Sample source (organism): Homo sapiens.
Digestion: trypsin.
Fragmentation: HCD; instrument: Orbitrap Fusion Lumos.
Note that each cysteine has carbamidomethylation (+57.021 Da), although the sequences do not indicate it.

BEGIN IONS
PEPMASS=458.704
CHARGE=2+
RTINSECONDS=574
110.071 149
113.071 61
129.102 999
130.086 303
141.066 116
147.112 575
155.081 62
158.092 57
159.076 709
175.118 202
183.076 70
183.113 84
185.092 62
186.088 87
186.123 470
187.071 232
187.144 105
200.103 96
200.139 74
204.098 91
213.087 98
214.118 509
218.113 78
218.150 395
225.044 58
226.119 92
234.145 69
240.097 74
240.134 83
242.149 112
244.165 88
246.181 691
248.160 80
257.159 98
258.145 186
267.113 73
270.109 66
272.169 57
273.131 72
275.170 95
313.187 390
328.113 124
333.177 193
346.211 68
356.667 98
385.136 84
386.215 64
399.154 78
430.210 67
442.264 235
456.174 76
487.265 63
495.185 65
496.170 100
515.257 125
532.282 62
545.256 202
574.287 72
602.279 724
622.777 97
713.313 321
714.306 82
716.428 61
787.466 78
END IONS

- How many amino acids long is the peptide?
  Peptide length = 9 residues.

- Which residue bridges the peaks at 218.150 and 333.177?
  The step is 115.027; aspartate (D) has residue mass 115.027 and matches it.

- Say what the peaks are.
  147.112 y1 +K | 218.150 y2 +A | 333.177 y3 +D | 545.256 y5 +PD | 273.131 y5++ | 602.279 y6 +G | 187.071 b2 +DA | 129.102 y1-H2O | 130.086 y1-NH3 | 200.139 y2-H2O | 713.313 y7-NH3 | 356.667 y7-H2O++ | 159.076 a2 | 270.109 int(GPD) | 328.113 int(PDD) | 385.136 int(GPDD)

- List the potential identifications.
  DAQGPDDAK [99%]